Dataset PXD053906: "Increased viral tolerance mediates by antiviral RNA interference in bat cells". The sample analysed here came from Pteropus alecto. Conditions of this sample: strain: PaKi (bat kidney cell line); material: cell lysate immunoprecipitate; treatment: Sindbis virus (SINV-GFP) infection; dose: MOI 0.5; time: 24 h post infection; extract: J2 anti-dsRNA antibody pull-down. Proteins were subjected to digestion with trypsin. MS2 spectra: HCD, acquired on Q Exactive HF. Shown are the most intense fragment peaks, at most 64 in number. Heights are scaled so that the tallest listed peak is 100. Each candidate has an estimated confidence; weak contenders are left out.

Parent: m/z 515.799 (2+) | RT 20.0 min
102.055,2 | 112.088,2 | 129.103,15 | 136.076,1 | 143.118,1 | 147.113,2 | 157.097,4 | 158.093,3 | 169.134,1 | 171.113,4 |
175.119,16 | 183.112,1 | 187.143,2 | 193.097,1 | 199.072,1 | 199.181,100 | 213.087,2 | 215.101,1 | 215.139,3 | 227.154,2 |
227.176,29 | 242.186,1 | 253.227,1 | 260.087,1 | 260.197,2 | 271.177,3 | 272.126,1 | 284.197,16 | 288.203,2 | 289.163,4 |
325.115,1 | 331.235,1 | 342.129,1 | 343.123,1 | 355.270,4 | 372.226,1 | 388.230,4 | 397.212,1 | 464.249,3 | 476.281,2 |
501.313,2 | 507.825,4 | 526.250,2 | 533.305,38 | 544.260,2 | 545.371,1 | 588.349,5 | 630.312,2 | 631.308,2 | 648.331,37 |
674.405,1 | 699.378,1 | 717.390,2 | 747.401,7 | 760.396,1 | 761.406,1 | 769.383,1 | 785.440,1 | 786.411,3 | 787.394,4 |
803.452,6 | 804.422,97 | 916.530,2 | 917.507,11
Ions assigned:
m/z 112.088: imm. R-NH3
m/z 129.103: GV-CO internal
m/z 143.118: LG-CO internal
m/z 157.097: GV internal
m/z 158.093: y1-NH3
m/z 171.113: LG internal
m/z 175.119: y1
m/z 187.143: TL-CO internal
m/z 199.181: a2
m/z 215.101: VD internal
m/z 215.139: TL internal
m/z 227.176: b2
m/z 260.087: DGS internal
m/z 271.177: y2-NH3
m/z 272.126: GVD internal
m/z 284.197: b3
m/z 288.203: y2
m/z 372.226: y3-NH3
m/z 476.281: y4
m/z 533.305: y5
m/z 631.308: y6-NH3
m/z 648.331: y6
m/z 747.401: y7
m/z 786.411: y8-H2O
m/z 787.394: y8-NH3
m/z 804.422: y8
m/z 917.507: y9
Top hit: LLGVDGSTLR [high, 99%]
Molecular formula: C44H79N13O15
Theoretical neutral mass: 1029.5819 Da
Cleavages seen: 8 of 9
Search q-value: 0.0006
Protein match: Unconventional myosin-Ic (PAL_GLEAN10020002, L5JUE5)
Residues: 306-315
Protein's organism: Pteropus alecto
Precursor neutral mass: 1029.583 Da